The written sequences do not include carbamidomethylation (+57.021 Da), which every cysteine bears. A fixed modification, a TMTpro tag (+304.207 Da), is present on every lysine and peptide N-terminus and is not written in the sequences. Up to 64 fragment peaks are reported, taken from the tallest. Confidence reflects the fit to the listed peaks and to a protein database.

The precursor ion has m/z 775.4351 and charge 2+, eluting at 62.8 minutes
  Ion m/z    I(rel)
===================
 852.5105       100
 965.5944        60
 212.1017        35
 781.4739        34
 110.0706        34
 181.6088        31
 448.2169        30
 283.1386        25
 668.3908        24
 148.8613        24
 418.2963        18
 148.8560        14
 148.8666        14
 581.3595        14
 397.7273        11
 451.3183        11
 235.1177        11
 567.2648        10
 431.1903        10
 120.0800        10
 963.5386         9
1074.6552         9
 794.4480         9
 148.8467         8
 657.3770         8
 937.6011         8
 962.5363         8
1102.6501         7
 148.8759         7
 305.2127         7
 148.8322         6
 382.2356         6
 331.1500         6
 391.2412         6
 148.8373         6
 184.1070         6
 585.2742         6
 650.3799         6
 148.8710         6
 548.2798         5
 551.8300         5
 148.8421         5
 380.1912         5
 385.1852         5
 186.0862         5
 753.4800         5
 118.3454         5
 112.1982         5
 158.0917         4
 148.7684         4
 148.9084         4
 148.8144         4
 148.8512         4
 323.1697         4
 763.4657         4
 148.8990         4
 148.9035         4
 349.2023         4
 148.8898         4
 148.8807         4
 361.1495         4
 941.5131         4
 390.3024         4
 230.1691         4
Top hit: LYSLALHPNAF, 99%
Calculated mass: 1548.8625 Da; Error: -4.4 ppm; Intensity explained: 64%; Cleavages seen: 8 of 10; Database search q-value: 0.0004; Observed mass: 1548.856 Da; Order not fixed by the main ion series: P8-N9, A10-F11
Peaks accounted for: 110.0706 is Imm-H, 120.0800 is Imm-F, 158.0917 is internal-NA-28, 184.1070 is internal-PN-28, 186.0862 is internal-NA, 212.1017 is internal-PN, 235.1177 is internal-HP, 283.1386 is internal-PNA, 305.2127 is tag ion, 390.3024 is a1, 418.2963 is b1, 431.1903 is y4-17, 448.2169 is y4, 551.8300 is b7^2, 581.3595 is b2, 585.2742 is y5, 650.3799 is b3-18, 657.3770 is b9^2, 668.3908 is b3, 753.4800 is a4, 763.4657 is b4-18, 781.4739 is b4, 852.5105 is b5, 937.6011 is a6, 965.5944 is b6, 1074.6552 is a7, 1102.6501 is b7

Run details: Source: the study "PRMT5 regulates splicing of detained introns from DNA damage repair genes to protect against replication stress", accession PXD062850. Derived from Homo sapiens. Sample conditions: material: Merkel cell carcinoma cells. The peptides come from proteins digested with trypsin. The fragmentation method was HCD, and the measurements were made on Orbitrap Eclipse.